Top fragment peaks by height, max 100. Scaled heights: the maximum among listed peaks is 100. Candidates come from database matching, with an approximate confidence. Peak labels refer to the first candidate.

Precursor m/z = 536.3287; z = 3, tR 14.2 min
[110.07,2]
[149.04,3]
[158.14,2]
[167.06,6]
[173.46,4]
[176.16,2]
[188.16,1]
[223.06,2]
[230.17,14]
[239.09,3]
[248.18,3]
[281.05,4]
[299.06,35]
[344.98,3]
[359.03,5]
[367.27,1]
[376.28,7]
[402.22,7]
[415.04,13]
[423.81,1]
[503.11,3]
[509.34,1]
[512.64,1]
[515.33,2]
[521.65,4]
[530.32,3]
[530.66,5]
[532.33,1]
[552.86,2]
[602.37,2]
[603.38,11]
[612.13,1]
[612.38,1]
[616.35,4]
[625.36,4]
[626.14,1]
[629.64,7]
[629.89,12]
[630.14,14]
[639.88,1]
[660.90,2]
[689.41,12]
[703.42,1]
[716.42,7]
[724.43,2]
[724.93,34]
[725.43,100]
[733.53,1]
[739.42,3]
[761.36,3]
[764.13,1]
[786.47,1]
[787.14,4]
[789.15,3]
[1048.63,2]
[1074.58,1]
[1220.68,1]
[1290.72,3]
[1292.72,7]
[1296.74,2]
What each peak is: tag ion (230.17), y2^2 (367.27), y1 (376.28), b2 (402.22), y3^2 (423.81), y5^2 (509.34), precursor-18^3 (530.32), precursor-17^3 (530.66), y6^2 (552.86), y7^2 (603.38), b8^2 (616.35), y8^2 (660.90), y2 (733.53), b6 (761.36)
Best match: (tmt)-GDTSGNLK(tmt)K(tmt) (probable)
Calculated monoisotopic mass: 1605.9659 Da
Matched intensity: 16%
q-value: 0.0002
Protein: Annexin A13 (ANXA13, P27216)
Protein's organism: Homo sapiens
Measured neutral mass: 1605.964 Da
Stretches of unproven order: G5-N6

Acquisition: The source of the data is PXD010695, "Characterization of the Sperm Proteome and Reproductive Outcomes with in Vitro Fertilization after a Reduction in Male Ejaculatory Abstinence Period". The sample under study is from Homo sapiens. Protein cleavage by trypsin. Fragmentation by HCD; spectra measured on Orbitrap Fusion.